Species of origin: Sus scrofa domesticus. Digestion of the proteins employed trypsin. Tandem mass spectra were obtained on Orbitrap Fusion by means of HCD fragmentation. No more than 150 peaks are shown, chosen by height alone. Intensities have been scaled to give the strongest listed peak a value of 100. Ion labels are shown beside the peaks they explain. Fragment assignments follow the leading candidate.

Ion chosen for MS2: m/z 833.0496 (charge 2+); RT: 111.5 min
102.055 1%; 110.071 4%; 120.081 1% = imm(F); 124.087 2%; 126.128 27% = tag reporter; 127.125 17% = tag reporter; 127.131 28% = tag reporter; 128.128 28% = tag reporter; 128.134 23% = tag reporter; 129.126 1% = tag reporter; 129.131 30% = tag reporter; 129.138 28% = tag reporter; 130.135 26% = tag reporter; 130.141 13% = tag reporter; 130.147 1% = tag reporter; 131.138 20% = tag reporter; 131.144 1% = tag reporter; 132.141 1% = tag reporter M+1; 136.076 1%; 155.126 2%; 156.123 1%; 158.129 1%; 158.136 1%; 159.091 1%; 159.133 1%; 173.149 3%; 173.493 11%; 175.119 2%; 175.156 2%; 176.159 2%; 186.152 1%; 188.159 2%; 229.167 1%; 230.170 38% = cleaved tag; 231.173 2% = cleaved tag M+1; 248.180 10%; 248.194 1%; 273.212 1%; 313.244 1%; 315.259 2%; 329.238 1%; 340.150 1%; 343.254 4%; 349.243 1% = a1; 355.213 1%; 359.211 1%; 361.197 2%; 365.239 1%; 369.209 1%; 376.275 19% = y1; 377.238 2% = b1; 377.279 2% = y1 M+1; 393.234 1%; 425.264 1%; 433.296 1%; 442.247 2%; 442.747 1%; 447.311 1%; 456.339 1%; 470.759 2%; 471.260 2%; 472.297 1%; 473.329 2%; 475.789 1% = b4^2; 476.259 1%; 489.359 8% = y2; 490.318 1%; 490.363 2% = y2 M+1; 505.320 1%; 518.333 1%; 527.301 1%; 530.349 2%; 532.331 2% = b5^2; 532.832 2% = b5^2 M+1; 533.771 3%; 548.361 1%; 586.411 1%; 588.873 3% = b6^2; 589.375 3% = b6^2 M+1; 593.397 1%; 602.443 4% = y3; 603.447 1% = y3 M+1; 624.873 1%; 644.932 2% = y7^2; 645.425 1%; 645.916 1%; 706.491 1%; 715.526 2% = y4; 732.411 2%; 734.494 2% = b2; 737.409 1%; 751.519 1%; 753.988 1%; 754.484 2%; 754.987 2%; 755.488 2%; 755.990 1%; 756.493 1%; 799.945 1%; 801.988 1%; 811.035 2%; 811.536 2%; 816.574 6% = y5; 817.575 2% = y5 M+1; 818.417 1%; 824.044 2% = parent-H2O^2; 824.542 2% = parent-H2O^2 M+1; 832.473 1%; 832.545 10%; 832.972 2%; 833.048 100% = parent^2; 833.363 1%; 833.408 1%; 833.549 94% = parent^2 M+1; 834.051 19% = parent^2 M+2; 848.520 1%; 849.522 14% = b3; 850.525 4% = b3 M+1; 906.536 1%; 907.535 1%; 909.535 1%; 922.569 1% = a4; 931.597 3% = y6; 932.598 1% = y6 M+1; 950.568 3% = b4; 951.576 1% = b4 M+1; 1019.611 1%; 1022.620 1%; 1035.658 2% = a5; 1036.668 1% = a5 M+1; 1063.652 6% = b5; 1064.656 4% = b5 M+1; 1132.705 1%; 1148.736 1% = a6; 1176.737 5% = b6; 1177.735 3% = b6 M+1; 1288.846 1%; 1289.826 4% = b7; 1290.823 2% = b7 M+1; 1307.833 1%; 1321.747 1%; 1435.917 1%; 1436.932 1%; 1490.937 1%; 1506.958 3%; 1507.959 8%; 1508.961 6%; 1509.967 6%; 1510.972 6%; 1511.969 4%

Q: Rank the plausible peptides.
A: (tmt)-FK(tmt)DTIILK(tmt)
Confidence: 0.99

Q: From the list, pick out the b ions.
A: b1, b2, b3, b4, b5, b6 and b7.

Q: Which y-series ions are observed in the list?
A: y1, y2, y3, y4, y5, y6 and y7.

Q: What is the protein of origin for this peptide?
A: Titin (A0A480SN35), residues 16242 to 16249 (other genes whose proteins hold it: 19).

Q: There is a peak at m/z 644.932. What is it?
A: Assignment for m/z 644.932: y7^2, i.e. the last 7 residues (KDTIILK), charge 2+.